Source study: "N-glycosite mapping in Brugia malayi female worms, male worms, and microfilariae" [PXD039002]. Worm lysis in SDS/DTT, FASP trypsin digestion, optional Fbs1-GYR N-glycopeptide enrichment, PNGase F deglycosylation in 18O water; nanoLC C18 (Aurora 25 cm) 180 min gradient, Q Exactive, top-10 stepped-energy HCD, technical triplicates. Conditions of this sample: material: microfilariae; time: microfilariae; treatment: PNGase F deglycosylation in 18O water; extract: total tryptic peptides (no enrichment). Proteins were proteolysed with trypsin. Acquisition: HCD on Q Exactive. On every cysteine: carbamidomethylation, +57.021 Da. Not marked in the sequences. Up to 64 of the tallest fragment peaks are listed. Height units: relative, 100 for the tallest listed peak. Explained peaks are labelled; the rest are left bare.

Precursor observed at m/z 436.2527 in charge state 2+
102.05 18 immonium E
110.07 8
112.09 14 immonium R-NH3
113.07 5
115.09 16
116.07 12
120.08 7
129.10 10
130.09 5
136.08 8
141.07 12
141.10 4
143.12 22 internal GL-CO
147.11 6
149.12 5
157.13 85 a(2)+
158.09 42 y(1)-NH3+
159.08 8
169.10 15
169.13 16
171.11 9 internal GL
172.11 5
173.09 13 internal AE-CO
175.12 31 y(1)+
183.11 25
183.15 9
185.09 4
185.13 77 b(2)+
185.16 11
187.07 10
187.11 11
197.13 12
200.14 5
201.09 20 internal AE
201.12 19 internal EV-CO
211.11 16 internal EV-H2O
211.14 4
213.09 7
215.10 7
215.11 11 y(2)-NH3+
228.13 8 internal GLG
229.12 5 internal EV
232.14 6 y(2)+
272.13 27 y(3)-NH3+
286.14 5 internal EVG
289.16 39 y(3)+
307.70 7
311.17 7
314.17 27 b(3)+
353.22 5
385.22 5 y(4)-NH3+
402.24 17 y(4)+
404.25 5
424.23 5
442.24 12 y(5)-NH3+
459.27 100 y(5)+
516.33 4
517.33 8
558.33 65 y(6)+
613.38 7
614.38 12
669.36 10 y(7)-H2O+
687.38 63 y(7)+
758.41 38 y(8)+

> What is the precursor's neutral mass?
The neutral mass is 870.491 Da, from (m/z − 1.00728) × 2.

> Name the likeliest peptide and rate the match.
- LAEVGLGGR (very high, 99%)

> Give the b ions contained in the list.
b2 and b3.

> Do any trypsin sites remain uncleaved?
No site was missed.